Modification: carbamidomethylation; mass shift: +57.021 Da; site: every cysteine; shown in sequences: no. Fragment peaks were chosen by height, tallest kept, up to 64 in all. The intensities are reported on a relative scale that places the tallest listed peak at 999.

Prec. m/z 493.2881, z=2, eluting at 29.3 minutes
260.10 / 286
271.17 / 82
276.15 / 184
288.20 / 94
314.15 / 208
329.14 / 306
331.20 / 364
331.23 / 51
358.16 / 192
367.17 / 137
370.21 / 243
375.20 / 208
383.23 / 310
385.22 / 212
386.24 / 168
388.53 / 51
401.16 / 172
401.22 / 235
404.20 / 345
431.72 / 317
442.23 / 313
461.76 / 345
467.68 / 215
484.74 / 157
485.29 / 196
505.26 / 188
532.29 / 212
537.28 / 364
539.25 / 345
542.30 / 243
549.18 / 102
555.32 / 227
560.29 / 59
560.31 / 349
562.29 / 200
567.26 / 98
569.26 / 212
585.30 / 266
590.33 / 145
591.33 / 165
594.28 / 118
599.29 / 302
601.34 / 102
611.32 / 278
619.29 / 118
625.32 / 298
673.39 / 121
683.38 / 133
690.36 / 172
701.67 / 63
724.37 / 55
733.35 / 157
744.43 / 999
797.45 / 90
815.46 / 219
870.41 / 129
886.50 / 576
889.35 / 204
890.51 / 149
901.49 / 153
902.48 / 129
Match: VAAAIGLENK [very high]
PTMs: none | Molecular formula: C43H76N12O14 | Theoretical neutral mass: 984.5604 Da | Share of listed intensity explained: 20% | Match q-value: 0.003 | Source protein: N-acetylglucosamine 6-phosphate deacetylase (SAMN05444388_11825, A0A1M5VK02) | Position in protein: 335-344 | Taxon: Flavobacterium johnsoniae | Neutral mass: 984.562 Da
Peak labels:
260.10 / 286 ?
271.17 / 82 ?
276.15 / 184 ?
288.20 / 94 ?
314.15 / 208 ?
329.14 / 306 ?
331.20 / 364 ?
331.23 / 51 ?
358.16 / 192 ?
367.17 / 137 ?
370.21 / 243 ?
375.20 / 208 ?
383.23 / 310 ?
385.22 / 212 ?
386.24 / 168 ?
388.53 / 51 ?
401.16 / 172 ?
401.22 / 235 ?
404.20 / 345 ?
431.72 / 317 ?
442.23 / 313 ?
461.76 / 345 ?
467.68 / 215 ?
484.74 / 157 ?
485.29 / 196 ?
505.26 / 188 ?
532.29 / 212 ?
537.28 / 364 ?
539.25 / 345 ?
542.30 / 243 y5-H2O+
549.18 / 102 ?
555.32 / 227 ?
560.29 / 59 ?
560.31 / 349 y5+
562.29 / 200 ?
567.26 / 98 ?
569.26 / 212 ?
585.30 / 266 ?
590.33 / 145 ?
591.33 / 165 ?
594.28 / 118 ?
599.29 / 302 ?
601.34 / 102 ?
611.32 / 278 ?
619.29 / 118 ?
625.32 / 298 ?
673.39 / 121 y6+
683.38 / 133 ?
690.36 / 172 ?
701.67 / 63 ?
724.37 / 55 ?
733.35 / 157 ?
744.43 / 999 y7+
797.45 / 90 y8-H2O+
815.46 / 219 y8+
870.41 / 129 ?
886.50 / 576 y9+
889.35 / 204 ?
890.51 / 149 ?
901.49 / 153 ?
902.48 / 129 ?

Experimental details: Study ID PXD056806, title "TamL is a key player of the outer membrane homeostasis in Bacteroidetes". Sample from Flavobacterium johnsoniae. Recorded for this sample: medium: CYE medium. Protease used: trypsin. MS/MS acquired on timsTOF Pro.